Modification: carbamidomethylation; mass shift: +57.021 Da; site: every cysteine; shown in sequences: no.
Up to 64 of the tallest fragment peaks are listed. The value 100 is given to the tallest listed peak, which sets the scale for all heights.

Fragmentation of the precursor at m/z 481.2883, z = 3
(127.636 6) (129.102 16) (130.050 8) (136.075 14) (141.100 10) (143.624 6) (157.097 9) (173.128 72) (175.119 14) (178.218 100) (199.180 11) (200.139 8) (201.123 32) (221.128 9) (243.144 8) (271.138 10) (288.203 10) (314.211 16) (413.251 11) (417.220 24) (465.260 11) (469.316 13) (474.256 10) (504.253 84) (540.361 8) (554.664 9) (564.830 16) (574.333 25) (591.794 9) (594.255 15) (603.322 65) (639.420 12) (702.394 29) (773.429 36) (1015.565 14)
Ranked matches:
* SLLLK[GG]AVVSGNAR (0.99)
Mods: a diglycine remnant of ubiquitin on K5; Formula: C62H112N20O19; Precursor mass error: +1.3 ppm; Intensity explained: 57%; Bond coverage: 9 of 12; Source protein: Nucleolar protein 11 (NOL11, Q9H8H0)
Annotation:
(127.636 6)[unknown] (129.102 16)[unknown] (130.050 8)[unknown] (136.075 14)[unknown] (141.100 10)[unknown] (143.624 6)[unknown] (157.097 9)[unknown] (173.128 72)[a2+] (175.119 14)[y1+] (178.218 100)[unknown] (199.180 11)[unknown] (200.139 8)[unknown] (201.123 32)[b2+] (221.128 9)[unknown] (243.144 8)[unknown] (271.138 10)[unknown] (288.203 10)[unknown] (314.211 16)[b3+] (413.251 11)[internal-K[GG]AV] (417.220 24)[y4+] (465.260 11)[unknown] (469.316 13)[internal-LLK[GG]] (474.256 10)[unknown] (504.253 84)[y5+] (540.361 8)[unknown] (554.664 9)[unknown] (564.830 16)[y10++] (574.333 25)[unknown] (591.794 9)[unknown] (594.255 15)[unknown] (603.322 65)[y6+] (639.420 12)[unknown] (702.394 29)[y7+] (773.429 36)[y8+] (1015.565 14)[y9+]

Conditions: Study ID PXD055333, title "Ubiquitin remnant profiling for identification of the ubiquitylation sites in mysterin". This one is from Homo sapiens. The sample: strain: HEK293T; material: cells; genotype: mysterin wild type overexpression; extract: K-ε-GG ubiquitin remnant peptide enrichment. The peptides result from digestion with trypsin. Precursors were fragmented using HCD; instrument: Orbitrap Fusion Lumos.